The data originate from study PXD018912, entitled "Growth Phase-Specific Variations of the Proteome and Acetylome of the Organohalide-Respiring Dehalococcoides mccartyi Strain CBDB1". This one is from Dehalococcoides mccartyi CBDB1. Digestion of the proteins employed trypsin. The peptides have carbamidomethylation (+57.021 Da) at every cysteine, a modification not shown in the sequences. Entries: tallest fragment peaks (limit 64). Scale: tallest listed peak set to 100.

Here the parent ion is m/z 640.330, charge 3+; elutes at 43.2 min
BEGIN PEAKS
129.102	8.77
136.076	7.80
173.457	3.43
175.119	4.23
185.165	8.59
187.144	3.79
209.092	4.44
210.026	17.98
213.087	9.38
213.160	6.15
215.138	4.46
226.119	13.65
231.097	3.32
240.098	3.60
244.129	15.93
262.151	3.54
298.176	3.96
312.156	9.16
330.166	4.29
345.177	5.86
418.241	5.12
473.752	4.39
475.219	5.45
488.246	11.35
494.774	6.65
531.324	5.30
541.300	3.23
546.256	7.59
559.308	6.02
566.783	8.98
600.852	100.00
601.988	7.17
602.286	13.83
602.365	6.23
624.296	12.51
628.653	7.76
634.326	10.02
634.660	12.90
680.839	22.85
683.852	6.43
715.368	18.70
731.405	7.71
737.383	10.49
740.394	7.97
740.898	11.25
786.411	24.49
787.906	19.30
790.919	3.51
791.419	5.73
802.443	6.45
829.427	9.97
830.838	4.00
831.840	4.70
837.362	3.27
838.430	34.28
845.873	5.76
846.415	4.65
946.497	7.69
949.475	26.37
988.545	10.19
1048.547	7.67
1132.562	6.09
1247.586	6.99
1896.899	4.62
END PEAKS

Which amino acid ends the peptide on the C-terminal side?
The residue is arginine (R).

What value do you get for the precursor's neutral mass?
1917.968 Da, which is the difference m/z − 1.00728 multiplied by 3.

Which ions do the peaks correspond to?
{"175.119": "y1", "418.241": "y3", "531.324": "y4", "602.365": "y5", "731.405": "y6", "802.443": "y7", "946.497": "y9", "473.752": "y9 2+", "1132.562": "y11", "566.783": "y11 2+", "1247.586": "y12", "624.296": "y12 2+", "680.839": "y13 2+", "737.383": "y14 2+", "787.906": "y15 2+", "838.430": "y16 2+", "601.988": "y17 3+", "244.129": "b2", "345.177": "b3", "559.308": "b5", "829.427": "y16-H2O 2+", "226.119": "b2-H2O", "541.300": "b5-H2O", "634.326": "precursor-H2O 3+", "634.660": "precursor-NH3 3+"}

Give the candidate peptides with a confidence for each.
DKTTIIDGEGSAEAIKDR (prob. 0.99)
Likely interfering peptide: ETVYAINPESR [z=2] - b2 231.097, y2 262.151, b3 330.166, y4 488.246, y5 602.286, y7 786.411, y8 949.475, y9 1048.547